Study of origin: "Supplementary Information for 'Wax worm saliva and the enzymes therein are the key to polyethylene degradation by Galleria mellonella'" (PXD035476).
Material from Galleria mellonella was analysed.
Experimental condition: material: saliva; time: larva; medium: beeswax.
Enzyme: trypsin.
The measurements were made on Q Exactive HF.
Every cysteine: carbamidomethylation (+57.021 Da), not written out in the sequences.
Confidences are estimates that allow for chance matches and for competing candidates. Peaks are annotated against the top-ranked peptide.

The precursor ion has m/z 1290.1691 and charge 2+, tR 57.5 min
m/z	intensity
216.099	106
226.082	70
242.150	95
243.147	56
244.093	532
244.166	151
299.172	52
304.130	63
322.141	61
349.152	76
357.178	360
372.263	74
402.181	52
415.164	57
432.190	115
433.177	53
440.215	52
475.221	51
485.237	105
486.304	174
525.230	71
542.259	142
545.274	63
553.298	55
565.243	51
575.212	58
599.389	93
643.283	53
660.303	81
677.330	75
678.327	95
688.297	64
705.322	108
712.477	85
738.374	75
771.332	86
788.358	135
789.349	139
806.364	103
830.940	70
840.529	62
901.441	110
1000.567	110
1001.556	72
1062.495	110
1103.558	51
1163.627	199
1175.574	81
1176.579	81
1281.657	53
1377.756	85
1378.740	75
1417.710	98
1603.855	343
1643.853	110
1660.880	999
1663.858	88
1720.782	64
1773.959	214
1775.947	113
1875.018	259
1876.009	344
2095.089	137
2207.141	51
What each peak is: 1660.880: y14, 244.093: b2, 357.178: b3, 1876.009: y16 iso1, 1603.855: y13, 1875.018: y16, 1773.959: y15, 1163.627: y9, 486.304: y4, 244.166: y2, 542.259: b5, 789.349: b7-NH3, 2095.089: y18, 788.358: b7-H2O, 1643.853: y14-NH3, 901.441: b8-H2O, 1000.567: y8, 705.322: b6, 216.099: a2, 485.237: b4, 806.364: b7, 242.150: internal IQ, 599.389: y5, 1377.756: y11, 712.477: y6, 349.152: internal QGY, 677.330: a6, 372.263: y3, 525.230: b5-NH3, 226.082: b2-H2O, 830.940: y14++, 688.297: b6-NH3, 304.130: internal GYT-H2O, 840.529: y7, 322.141: internal GYT, 243.147: internal NK, 1281.657: p-NH3++, 402.181: internal CQL, 299.172: internal IQG, 565.243: internal IYCQ, 1103.558: y19-NH3++
Assignment: NEIQGYTIGPETIYCQLINKPK
Estimated confidence: very strong
Elemental formula: C115H183N29O36S
Monoisotopic mass: 2578.3101 Da
Precursor mass error: +5.2 ppm
Matched intensity: 78%
Protein: Juvenile hormone-binding protein-like (LOC113509632, A0A6J1W7P3)
Protein's organism: Galleria mellonella
Measured neutral mass: 2578.324 Da
Stretches of unproven order: N1-E2, P10-E11, T12-I13, P21-K22